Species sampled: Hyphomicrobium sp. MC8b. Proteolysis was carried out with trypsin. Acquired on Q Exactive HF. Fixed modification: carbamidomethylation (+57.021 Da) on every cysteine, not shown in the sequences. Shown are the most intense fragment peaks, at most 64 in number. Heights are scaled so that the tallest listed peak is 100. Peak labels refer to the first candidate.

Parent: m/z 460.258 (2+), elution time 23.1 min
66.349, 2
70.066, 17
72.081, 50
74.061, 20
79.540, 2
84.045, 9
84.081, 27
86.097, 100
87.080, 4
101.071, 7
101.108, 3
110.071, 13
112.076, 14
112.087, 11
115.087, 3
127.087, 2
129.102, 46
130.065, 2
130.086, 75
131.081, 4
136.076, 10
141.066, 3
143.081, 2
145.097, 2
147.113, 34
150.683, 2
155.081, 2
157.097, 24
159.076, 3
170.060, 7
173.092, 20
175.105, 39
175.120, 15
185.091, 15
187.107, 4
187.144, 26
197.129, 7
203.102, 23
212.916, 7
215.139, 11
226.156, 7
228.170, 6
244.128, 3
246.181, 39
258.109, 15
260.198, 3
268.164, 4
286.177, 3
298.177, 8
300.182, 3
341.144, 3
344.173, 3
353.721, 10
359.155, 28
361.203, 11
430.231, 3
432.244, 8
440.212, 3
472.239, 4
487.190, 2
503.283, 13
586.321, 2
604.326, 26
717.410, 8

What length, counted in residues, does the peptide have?
9 residues.

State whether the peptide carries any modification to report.
None to report.

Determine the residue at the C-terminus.
That is lysine (K).

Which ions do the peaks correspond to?
- 86.097: L/I immonium
- 130.086: y1-NH3
- 72.081: V immonium
- 129.102: y1-H2O
- 175.105: a2
- 246.181: y2
- 147.113: y1
- 359.155: internal TAAD
- 84.081: K-NH3 immonium
- 604.326: y6
- 187.144: internal TI-CO
- 203.102: b2
- 173.092: internal TA
- 74.061: a1
- 185.091: b2-H2O
- 258.109: internal AAD
- 503.283: y5
- 361.203: y3
- 215.139: internal TI
- 432.244: y4
- 717.410: y7
- 298.177: b3-H2O
- 197.129: internal TI-H2O
- 228.170: y2-H2O
- 268.164: internal ITA-H2O
- 101.108: K immonium
- 115.087: internal AA-CO
- 286.177: internal ITA
- 244.128: internal TAA
- 586.321: y6-H2O
- 155.081: internal TA-H2O
- 143.081: internal AA
- 145.097: internal TA-CO

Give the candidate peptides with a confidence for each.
{"TTITAADVK": 0.99}